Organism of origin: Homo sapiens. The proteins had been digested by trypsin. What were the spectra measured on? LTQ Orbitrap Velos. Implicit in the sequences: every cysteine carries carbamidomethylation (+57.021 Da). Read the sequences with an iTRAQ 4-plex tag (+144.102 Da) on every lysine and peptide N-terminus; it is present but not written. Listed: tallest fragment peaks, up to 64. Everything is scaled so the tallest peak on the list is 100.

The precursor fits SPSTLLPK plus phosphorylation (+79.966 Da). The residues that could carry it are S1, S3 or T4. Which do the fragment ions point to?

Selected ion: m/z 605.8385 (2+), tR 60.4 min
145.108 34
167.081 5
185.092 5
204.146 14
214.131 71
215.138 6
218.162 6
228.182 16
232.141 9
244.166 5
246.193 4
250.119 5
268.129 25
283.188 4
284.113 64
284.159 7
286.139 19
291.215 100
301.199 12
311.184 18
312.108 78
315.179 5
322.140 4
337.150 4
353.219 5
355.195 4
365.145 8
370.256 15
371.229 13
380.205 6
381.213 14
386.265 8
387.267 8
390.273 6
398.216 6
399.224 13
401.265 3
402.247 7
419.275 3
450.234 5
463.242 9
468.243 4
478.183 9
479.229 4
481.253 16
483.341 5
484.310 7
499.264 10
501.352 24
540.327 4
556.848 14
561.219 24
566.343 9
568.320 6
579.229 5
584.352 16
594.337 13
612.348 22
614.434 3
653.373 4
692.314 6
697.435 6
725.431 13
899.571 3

On the basis of b1 at 312.108 and y7 at 899.571, the site that fits is S1, not S3. Putting the modification on S1 matches b1 at 312.108 and y7 at 899.571; putting it on T4 does not. S1 is the modified position, so the peptide reads S(+79.97)PSTLLPK.

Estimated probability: 99%
Identified fragments:
cleaved tag: 145.108
int(PS-H2O): 167.081
int(PS): 185.092
int(TL): 215.138
int(PST-H2O): 268.129
a1: 284.113
int(PST): 286.139
y1: 291.215
b2-H3PO4: 311.184
b1: 312.108
y2-H2O: 370.256
b3-H3PO4: 398.216
int(PSTL): 399.224
b3-H2O: 478.183
y3-H2O: 483.341
b4-H3PO4: 499.264
y3: 501.352
precursor-H3PO4^2+: 556.848
b4-H2O: 579.229
b5-H3PO4: 612.348
y4: 614.434
b5-H2O: 692.314
b6-H3PO4: 725.431
y7: 899.571